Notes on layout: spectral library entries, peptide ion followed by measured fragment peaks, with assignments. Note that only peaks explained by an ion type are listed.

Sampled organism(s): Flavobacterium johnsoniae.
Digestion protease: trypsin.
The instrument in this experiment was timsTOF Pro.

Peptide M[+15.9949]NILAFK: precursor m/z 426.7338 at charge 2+
294.186 16 y2
341.221 30 internal NIL
357.155 13 b3-H2O
365.217 78 y3
375.170 66 b3
478.306 73 y4
591.381 21 y5
642.360 38 b6-CH4SO
705.421 100 y6
Confidence: 99%

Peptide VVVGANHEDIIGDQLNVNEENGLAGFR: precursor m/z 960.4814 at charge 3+
301.112 5 internal GDQ
356.192 5 internal QLN
379.208 16 y3
450.237 19 y4
553.762 24 y10²⁺
620.350 28 y6
716.856 5 y13²⁺
717.369 4 y7-NH3
724.362 13 b14²⁺
734.392 41 y7
780.910 24 b15²⁺
837.922 10 b16²⁺
858.399 9 y16-NH3²⁺
863.441 43 y8
878.952 8 b17-NH3²⁺
1089.506 9 y10-NH3
1147.613 21 b11
1204.620 10 b12
1205.584 20 y11
1319.630 51 y12
1341.135 5 y25²⁺
1560.791 53 b15
1674.838 35 b16
1773.912 100 b17
1845.903 31 y17
2317.101 13 b22
2430.174 43 b23
2501.195 32 b24
2582.229 16 y24
Confidence: 99%

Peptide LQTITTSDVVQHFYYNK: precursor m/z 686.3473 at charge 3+
225.120 3 b2-NH3
242.149 5 b2
325.189 3 b3-H2O
343.197 22 b3
438.269 6 b4-H2O
474.205 3 internal FYY
549.770 10 y8²⁺
587.276 14 y4
599.305 5 y9²⁺
750.854 5 y12²⁺
801.385 27 y13²⁺
871.400 3 y6
999.475 3 y7
1098.541 7 y8
1399.657 24 y11
1714.846 20 y14
1797.865 15 y15-H2O
1815.899 100 y15
1926.910 11 y16-NH3
Confidence: 99%

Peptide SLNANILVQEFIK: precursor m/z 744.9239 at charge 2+
300.128 12 internal NAN
315.165 10 b3
358.209 6 a4
386.203 14 b4
407.267 13 y3
413.212 6 internal LNAN
482.234 10 b5-H2O
483.220 22 b5-NH3
500.243 19 b5
536.308 23 y4
595.318 12 b6-H2O
596.308 11 b6-NH3
613.332 28 b6
644.856 12 y11²⁺
664.366 47 y5
708.396 19 b7-H2O
726.408 15 b7
763.436 68 y6
825.479 7 b8
876.517 100 y7
989.601 43 y8
1103.643 33 y9
1174.671 10 y10
1288.736 20 y11
Confidence: 99%

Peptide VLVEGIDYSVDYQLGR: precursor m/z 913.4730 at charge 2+
213.159 24 b2
312.228 19 b3
399.219 27 internal LVEG
441.266 81 b4
498.289 57 b5
611.379 100 b6
636.338 17 y5
726.402 32 b7
751.382 59 y6
757.856 16 y13²⁺
807.394 78 y14²⁺
850.438 40 y7
889.466 18 b8
904.971 67 precursor-NH3²⁺
920.457 19 y8-NH3
937.468 49 y8
976.495 16 b9
1057.560 20 b10-H2O
Confidence: 99%